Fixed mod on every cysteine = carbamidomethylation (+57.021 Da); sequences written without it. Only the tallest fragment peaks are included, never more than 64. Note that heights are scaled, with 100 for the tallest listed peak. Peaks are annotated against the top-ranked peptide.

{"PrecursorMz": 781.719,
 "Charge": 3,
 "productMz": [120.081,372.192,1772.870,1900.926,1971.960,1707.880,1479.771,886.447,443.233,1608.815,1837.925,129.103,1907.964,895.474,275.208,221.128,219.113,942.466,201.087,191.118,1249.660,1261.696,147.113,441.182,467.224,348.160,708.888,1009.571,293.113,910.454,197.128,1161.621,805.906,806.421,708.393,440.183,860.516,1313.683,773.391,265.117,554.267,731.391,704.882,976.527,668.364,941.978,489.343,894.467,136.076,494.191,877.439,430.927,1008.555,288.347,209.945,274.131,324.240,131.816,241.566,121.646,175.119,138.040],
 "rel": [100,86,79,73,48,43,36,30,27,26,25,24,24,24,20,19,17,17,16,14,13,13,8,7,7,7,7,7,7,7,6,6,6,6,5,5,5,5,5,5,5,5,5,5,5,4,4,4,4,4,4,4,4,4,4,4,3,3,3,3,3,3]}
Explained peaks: 147.11 -> y1; 275.21 -> y2; 489.34 -> y4; 860.52 -> y7; 1261.70 -> y11; 704.88 -> y12^2; 1479.77 -> y13; 1608.82 -> y14; 886.45 -> y15^2; 1900.93 -> y16; 1971.96 -> y17; 372.19 -> b3; 443.23 -> b4; 129.10 -> y1-H2O; 731.39 -> y13-H2O^2; 1707.88 -> y15-CH4SO; 877.44 -> y15-H2O^2; 942.47 -> y16-NH3^2; 1907.96 -> y17-CH4SO; 554.27 -> b5-H2O; 197.13 -> a2; 191.12 -> int FA-CO; 201.09 -> int AE; 219.11 -> int FA; 265.12 -> int EY-CO; 293.11 -> int EY; 120.08 -> imm. F; 136.08 -> imm. Y
Sequence: (-17.03)-QIFAEYEAM(+15.99)TGKDIEETIKK
Posterior probability: 0.99
Alternative assignments: none
Modified residues: cyclisation to pyroglutamate on the N-terminus and oxidation on M9
Calculated monoisotopic mass: 2342.1352 Da
Intensity explained: 69%
Backbone bonds with an ion: 11 of 19
Protein: Annexin (LOC113499683, A0A7E5W5V9)
Residues: 214-233

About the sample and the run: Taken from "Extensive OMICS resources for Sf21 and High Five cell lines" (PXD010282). The study's record names Spodoptera frugiperda and Trichoplusia ni. Conditions of this sample: strain: High Five; material: cells; extract: tryptic peptides, high pH reversed-phase prefractionated; method: MaxQuant Andromeda peak list, HCD FTMS. The proteins had been digested by trypsin. Charge deconvolution was applied to those fragments whose charge was readable.